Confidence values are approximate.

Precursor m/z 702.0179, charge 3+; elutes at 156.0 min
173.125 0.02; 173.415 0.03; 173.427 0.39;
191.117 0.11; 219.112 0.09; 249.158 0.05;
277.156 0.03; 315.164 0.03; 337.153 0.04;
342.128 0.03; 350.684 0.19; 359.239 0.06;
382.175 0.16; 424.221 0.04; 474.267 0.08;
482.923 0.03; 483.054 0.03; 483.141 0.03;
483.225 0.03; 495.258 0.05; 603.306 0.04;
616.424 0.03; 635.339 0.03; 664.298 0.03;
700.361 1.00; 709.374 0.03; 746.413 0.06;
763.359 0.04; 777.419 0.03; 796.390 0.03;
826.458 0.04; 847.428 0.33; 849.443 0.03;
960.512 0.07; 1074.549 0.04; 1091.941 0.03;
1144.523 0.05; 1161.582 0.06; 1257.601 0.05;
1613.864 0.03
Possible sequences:
1. AFYIVDSFSNLFPEDIAR (0.99)
Molecular formula: C99H142N22O29; Calculated monoisotopic mass: 2103.0313 Da; Backbone bonds with an ion: 12 of 17; From protein: HMGL-like protein (CLOSTASPAR_01051, C0CVP8); Protein's organism: [Clostridium] asparagiforme; Neutral mass: 2103.032 Da
Assigned peaks:
y6: 700.361
y7: 847.428
y6^2+: 350.684
b3: 382.175
a2: 191.117
b2: 219.112
y4: 474.267
y8: 960.512
y3: 359.239
y10: 1161.582
b11: 1257.601
int(YI-28): 249.158
b4: 495.258
b10: 1144.523
y9: 1074.549
y7^2+: 424.221
y5: 603.306
int(PED): 342.128
int(YI): 277.156
b7: 796.390
int(SNL): 315.164

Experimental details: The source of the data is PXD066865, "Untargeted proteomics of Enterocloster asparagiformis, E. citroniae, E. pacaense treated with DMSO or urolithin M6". Experimental condition: material: cell lysate; treatment: vehicle (DMSO); time: 4 h. Enzyme: trypsin. Spectrometer: Orbitrap Fusion.